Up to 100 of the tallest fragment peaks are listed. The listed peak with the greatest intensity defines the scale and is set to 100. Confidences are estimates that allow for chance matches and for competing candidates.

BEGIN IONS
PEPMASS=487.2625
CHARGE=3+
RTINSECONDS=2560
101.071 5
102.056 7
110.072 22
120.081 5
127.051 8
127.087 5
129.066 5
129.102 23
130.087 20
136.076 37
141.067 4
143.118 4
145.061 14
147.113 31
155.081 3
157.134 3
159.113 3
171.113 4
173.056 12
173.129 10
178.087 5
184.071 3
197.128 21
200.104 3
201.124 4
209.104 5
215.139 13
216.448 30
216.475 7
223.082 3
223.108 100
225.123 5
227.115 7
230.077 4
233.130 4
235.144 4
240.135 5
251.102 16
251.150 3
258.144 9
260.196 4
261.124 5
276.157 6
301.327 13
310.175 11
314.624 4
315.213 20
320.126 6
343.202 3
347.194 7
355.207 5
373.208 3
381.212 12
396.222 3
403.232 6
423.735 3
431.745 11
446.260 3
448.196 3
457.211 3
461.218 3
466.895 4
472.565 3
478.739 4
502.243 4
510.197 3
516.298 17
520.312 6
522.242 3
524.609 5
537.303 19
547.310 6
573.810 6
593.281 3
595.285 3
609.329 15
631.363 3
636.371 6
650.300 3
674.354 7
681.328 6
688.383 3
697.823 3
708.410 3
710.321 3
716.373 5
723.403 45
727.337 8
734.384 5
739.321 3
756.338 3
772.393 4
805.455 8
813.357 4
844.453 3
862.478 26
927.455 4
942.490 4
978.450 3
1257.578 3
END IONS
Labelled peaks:
147.113: y1
276.157: y2
347.194: y3
446.260: y4
547.310: y5
516.298: y9^2
573.810: y10^2
609.329: y11^2
129.102: y1-H2O
130.087: y1-NH3
258.144: y2-H2O
225.123: b2-H2O
681.328: b6-H2O
102.056: a1
215.139: a2
Plausible peptides:
#1 ELADNRLTTVAEK [0.99]
PTMs: none; Calculated mass: 1458.7678 Da; Order taken from the database: E1-L2, N5-T8
Probably co-isolated: DGGGAQHAQYVGPYRLEK, 4+, precursor 487.24. Ions: b2 173.056, b3 230.077, y5 708.410, y6 805.455, y7 862.478

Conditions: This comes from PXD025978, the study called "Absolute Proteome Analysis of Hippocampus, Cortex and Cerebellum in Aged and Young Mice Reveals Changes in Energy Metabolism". Organism(s): Mus musculus. Conditions of this sample: strain: C57BL/10J; extract: SDS lysate, MED FASP LysC and trypsin digest. The peptides come from proteins digested with trypsin. Acquired on Q Exactive HF with HCD.